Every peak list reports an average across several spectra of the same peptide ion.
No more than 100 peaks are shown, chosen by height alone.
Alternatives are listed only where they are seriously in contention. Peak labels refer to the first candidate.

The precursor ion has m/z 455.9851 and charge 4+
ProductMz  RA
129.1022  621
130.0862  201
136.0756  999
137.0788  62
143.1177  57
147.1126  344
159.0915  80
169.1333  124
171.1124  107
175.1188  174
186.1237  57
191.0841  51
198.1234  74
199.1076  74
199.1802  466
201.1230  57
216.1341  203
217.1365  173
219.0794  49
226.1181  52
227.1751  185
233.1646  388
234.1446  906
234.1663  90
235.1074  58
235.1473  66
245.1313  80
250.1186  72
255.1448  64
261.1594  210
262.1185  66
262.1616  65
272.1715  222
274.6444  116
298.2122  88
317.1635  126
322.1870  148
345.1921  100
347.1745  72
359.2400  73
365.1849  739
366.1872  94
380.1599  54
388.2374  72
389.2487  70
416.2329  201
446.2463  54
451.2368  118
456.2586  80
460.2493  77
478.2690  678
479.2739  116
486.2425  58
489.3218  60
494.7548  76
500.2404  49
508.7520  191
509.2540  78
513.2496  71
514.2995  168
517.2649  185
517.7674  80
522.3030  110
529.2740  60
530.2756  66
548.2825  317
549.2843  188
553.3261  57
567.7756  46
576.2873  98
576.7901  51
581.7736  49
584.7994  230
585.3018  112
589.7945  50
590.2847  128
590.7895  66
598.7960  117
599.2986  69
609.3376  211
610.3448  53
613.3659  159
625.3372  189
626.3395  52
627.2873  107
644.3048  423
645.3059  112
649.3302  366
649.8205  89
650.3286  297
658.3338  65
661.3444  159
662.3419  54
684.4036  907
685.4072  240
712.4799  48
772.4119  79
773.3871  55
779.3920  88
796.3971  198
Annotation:
ion	m/z
y1 +K	147.11
y2 +S	234.14
y3 +M	365.18
y4 +I	478.27
y5 +F	625.34
b2 +KG	186.12
b3 +M	317.16
b4 +V	416.23
b5 +N	530.28
b7 +NK	772.41
b9^2+ +FN	517.26
b10^2+ +Y	598.80
y1-18	129.10
y1-17	130.09
y2-18	216.13
y3-18	347.17
b5-17	513.25
b6-17	627.29
b8-18^2+	451.24
b9-17^2+	508.75
b10-18^2+	589.79
b10-17^2+	590.28
a4	388.24
MS-28 internal	191.08
IM-28 internal	217.14
MS internal	219.08
FI-28 internal	233.16
IM internal	245.13
FI internal	261.16
FN internal	262.12
VNNK internal	456.26
immonium Y	136.08
immonium Y isotope	137.08
FI-28 internal isotope	234.17
y2 isotope	235.15
FI internal isotope	262.16
y3 isotope	366.19
y4 isotope	479.27
b9-17^2+ isotope	509.25
b9^2+ isotope	517.77
b10-17^2+ isotope	590.79
b10^2+ isotope	599.30
y5 isotope	626.34
Plausible peptides: {"KGMVNNKFNYFIMSK": "near certain"}
Elemental formula: C83H129N21O21S2; Monoisotopic mass: 1819.9113 Da; Matched intensity: 52%; Order taken from the database: K1-G2, N6-K7, F8-N9

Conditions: The origin of the sample is Escherichia coli. Fragmentation technique: HCD.